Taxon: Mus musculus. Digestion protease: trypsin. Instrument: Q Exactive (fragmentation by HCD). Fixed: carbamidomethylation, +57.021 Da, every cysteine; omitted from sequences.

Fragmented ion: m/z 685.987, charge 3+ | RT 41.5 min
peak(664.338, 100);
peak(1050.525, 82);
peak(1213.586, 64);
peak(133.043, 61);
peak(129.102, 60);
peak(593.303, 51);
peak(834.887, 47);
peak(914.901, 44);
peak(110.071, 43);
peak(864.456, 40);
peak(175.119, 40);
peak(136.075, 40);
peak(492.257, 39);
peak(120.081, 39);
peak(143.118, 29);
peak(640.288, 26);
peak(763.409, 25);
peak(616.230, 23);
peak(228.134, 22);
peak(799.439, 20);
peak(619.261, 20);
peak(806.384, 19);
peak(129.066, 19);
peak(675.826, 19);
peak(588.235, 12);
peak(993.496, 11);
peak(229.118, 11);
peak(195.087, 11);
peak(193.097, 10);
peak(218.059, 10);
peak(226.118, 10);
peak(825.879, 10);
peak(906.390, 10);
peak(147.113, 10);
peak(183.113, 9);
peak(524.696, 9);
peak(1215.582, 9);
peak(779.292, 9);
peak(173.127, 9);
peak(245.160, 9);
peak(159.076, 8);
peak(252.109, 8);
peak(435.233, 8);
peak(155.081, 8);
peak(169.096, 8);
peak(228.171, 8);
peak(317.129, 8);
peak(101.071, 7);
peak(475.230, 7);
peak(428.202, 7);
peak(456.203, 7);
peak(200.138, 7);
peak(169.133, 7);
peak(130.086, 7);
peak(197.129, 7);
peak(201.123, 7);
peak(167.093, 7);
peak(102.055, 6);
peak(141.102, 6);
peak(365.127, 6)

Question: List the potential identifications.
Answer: AGVCGFGGHYGETVATGPYR
Probability: 90%

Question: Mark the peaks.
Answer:
- a2, 101.071
- imm(E), 102.055
- imm(H), 110.071
- imm(F), 120.081
- b2, 129.066
- imm(C(cam)), 133.043
- imm(Y), 136.075
- internal GP, 155.081
- internal TG, 159.076
- internal GH-CO, 167.093
- internal TV-CO, 173.127
- y1, 175.119
- internal TV-H2O, 183.113
- internal GH, 195.087
- a3, 200.138
- internal TV, 201.123
- internal CG, 218.059
- b3, 228.134
- internal GGH, 252.109
- internal GVC, 317.129
- internal CGF, 365.127
- y3, 435.233
- y4-NH3, 475.230
- y4, 492.257
- y5, 593.303
- y6, 664.338
- y12²⁺, 675.826
- y7, 763.409
- y15²⁺, 806.384
- y16-H2O²⁺, 825.879
- y16²⁺, 834.887
- y8, 864.456
- y17-NH3²⁺, 906.390
- y17²⁺, 914.901
- y9, 993.496
- y10, 1050.525
- y11, 1213.586

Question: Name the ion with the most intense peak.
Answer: The signal at m/z 664.338 corresponds to y6, namely the last 6 residues (ATGPYR), charge 1+.

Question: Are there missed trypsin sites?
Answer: There are none.

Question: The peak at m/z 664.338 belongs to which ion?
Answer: Ion y6 is the peak at m/z 664.338: the last 6 residues (ATGPYR), charge 1+.